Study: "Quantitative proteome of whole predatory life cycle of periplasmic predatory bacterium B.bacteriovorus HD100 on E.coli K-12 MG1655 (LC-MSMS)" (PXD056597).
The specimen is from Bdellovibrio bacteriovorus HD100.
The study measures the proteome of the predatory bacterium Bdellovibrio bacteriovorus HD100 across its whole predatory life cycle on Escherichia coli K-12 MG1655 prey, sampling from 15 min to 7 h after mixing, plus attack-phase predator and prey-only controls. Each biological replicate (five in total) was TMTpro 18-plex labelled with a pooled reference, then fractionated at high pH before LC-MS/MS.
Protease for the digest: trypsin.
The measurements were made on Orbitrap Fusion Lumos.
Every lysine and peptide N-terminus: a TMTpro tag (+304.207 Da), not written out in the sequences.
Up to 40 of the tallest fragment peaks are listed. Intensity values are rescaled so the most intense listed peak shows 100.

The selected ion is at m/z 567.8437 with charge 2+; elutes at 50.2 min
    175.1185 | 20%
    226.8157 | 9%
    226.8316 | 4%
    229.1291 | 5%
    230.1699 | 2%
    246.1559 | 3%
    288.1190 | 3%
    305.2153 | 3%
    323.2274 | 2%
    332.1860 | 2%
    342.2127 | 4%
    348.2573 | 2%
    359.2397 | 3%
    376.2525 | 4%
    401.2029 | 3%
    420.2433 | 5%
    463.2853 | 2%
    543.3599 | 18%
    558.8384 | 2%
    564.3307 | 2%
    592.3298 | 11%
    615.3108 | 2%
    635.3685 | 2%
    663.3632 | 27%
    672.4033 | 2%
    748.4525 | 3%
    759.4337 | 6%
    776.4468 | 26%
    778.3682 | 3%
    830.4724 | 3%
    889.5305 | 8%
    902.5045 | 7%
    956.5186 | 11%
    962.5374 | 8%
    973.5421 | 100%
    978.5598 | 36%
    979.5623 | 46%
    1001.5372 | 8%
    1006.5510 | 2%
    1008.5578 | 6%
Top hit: ASEALLAR
Certainty: high
Modified residues: only the fixed ones
Elemental formula: C43[13C]7H88N12[15N]2O15
Theoretical neutral mass: 1133.6729 Da
Mass error: -0.1 ppm
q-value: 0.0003
Taxon: Bdellovibrio bacteriovorus
Measured neutral mass: 1133.673 Da
Peaks accounted for: 175.1185 [y1]; 246.1559 [y2]; 359.2397 [y3]; 543.3599 [y5]; 672.4033 [y6]; 759.4337 [y7]; 376.2525 [b1]; 463.2853 [b2]; 592.3298 [b3]; 663.3632 [b4]; 776.4468 [b5]; 889.5305 [b6]; 229.1291 [y2-NH3]; 342.2127 [y3-NH3]; 348.2573 [a1]; 564.3307 [a3]; 635.3685 [a4]; 748.4525 [a5]; 558.8384 [prec-H2O^2]; 288.1190 [SEA internal]; 401.2029 [SEAL internal]; 305.2153 [intact tag]